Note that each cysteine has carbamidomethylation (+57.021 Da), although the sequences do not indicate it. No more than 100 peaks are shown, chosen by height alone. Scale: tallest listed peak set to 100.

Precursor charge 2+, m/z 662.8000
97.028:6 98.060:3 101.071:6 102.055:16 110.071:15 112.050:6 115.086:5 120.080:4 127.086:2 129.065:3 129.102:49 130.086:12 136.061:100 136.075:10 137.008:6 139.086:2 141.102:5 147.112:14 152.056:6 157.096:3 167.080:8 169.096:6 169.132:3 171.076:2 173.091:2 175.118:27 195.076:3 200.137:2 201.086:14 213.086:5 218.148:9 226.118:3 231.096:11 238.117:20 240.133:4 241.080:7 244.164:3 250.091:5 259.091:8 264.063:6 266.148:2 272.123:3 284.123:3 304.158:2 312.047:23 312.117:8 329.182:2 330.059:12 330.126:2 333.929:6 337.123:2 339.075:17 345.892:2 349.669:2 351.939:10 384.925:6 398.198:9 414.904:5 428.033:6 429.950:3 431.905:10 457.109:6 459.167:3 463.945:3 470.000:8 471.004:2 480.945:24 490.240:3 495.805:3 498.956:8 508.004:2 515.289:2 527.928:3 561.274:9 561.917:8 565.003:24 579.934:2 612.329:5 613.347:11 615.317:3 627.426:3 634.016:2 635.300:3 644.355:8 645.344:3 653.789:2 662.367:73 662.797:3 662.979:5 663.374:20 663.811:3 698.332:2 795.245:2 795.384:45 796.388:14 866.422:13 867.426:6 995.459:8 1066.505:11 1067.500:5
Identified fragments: 102.055 [a1], 110.071 [immonium H], 175.118 [y1], 231.096 [a2], 241.080 [b2-H2O], 259.091 [b2], 272.123 [int(AEA)], 304.158 [y2], 312.117 [b3-H2O], 330.126 [b3], 349.669 [y5 2+], 398.198 [y6 2+], 459.167 [b4], 490.240 [y3], 561.274 [y4], 653.789 [p-H2O 2+], 662.797 [p 2+], 698.332 [y5], 795.384 [y6], 796.388 [y6 13C], 866.422 [y7], 867.426 [y7 13C], 995.459 [y8], 1066.505 [y9], 1067.500 [y9 13C]
Suggested sequence: EEAEAPHAWER, firm, 99%
Molecular formula: C57H81N17O20
Error: +0.8 ppm
Share of listed intensity explained: 26%
Bond coverage: 9 of 10
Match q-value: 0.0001
Measured neutral mass: 1323.585 Da
Stretches of unproven order: none

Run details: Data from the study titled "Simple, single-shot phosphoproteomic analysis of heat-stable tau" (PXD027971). Organisms in this study: Macaca mulatta and Rattus norvegicus. The sample was digested using trypsin. Data were collected on Q Exactive.